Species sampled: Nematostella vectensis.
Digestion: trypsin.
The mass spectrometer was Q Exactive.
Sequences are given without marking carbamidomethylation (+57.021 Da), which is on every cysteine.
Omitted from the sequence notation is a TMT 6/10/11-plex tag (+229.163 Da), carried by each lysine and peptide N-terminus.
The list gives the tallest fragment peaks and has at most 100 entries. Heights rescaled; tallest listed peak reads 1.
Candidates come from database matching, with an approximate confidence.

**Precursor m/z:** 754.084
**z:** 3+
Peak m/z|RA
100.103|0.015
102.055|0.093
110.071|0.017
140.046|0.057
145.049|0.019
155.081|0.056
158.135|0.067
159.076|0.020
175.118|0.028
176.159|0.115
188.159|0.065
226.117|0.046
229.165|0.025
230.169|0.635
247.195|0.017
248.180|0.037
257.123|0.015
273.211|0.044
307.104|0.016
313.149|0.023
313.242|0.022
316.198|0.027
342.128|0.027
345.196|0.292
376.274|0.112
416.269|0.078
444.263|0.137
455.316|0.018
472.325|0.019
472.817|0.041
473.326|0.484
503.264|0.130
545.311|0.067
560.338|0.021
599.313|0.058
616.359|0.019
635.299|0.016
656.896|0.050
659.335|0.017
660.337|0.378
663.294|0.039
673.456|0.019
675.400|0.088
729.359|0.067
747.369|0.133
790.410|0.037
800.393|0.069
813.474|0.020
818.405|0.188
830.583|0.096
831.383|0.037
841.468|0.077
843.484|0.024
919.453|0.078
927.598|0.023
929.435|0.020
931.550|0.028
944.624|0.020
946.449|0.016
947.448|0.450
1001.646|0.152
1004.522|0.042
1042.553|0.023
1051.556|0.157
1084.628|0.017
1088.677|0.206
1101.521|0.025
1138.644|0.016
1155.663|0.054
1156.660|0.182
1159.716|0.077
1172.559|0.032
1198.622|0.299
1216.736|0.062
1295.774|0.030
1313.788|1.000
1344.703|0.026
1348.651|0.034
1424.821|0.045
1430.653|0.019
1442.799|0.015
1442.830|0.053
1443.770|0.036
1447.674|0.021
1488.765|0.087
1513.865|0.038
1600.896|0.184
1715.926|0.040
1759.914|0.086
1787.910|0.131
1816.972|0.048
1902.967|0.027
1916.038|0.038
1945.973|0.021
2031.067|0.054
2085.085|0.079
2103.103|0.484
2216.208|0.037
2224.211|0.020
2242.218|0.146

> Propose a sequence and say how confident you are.
DVTDSAEPGASGNKPK, probability 0.99

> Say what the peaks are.
376.274	y1
473.326	y2
830.583	y3
944.624	y4
472.817	y4^2+
1001.646	y5
1088.677	y6
1159.716	y7
1216.736	y8
1313.788	y9
1442.830	y10
1513.865	y11
1600.896	y12
1715.926	y13
1816.972	y14
1916.038	y15
345.196	b1
444.263	b2
545.311	b3
660.337	b4
747.369	b5
818.405	b6
947.448	b7
1101.521	b9
1172.559	b10
1430.653	b13
1787.910	b14
455.316	y2-H2O
927.598	y4-NH3
1295.774	y9-H2O
1424.821	y10-H2O
729.359	b5-H2O
800.393	b6-H2O
929.435	b7-H2O
416.269	a2
790.410	a6
919.453	a7
1759.914	a14
155.081	int(PG)
159.076	int(SA)
226.117	int(PGA)
313.149	int(PGAS)
616.359	int(SGNK)
102.055	Imm-E
230.169	tag ion

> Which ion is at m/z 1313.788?
At m/z 1313.788 the ion is y9, which denotes the last 9 residues (PGASGNKPK), charge 1+.

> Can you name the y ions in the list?
y1, y2, y3, y4, y5, y6, y7, y8, y9, y10, y11, y12, y13, y14 and y15.

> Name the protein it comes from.
BTB domain-containing protein (NEMVEDRAFT_v1g167625, A7S880), residues 177 to 192.